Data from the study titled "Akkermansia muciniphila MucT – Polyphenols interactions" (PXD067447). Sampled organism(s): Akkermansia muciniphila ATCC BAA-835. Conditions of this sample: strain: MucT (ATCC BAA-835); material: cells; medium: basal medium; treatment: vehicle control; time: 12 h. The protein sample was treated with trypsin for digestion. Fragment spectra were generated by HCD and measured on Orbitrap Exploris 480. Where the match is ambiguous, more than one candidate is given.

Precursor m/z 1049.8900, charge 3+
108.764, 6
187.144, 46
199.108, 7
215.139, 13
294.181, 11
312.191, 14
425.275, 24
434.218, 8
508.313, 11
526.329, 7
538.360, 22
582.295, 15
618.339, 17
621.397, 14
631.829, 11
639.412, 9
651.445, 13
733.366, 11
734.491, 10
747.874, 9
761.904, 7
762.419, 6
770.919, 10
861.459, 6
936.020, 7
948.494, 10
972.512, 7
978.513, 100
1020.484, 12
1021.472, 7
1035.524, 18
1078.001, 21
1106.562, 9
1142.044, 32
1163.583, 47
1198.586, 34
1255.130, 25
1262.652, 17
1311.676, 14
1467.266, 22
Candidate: TIPTLLIIKDGEIMDTMVGASSKDAIMQR
Chance of being right: 0.98
Runners-up: none in contention
PTMs: none | Elemental formula: C135H235N35O44S3 | Theoretical neutral mass: 3146.6389 Da | Precursor mass error: +2.9 ppm | Bonds covered: 18 of 28 | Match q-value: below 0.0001
Annotated peaks: y27^3+ 978.513; y11 1163.583; a2 187.144; y22^2+ 1198.586; y21^2+ 1142.044; y23^2+ 1255.130; internal IPTL 425.275; internal PTLLI 538.360; y27^2+ 1467.266; y20^2+ 1078.001; y9 1035.524; y12 1262.652; y5 618.339; y11^2+ 582.295; b6-18 621.397; y24^2+ 1311.676; b3 312.191; b2 215.139; internal PTLLII 651.445; y19^2+ 1020.484; y6 733.366; b3-18 294.181; b5-18 508.313; y12^2+ 631.829; y8 948.494; b6 639.412; y10 1106.562; y14^2+ 747.874; y3 434.218; internal PT 199.108; b5 526.329; y7 861.459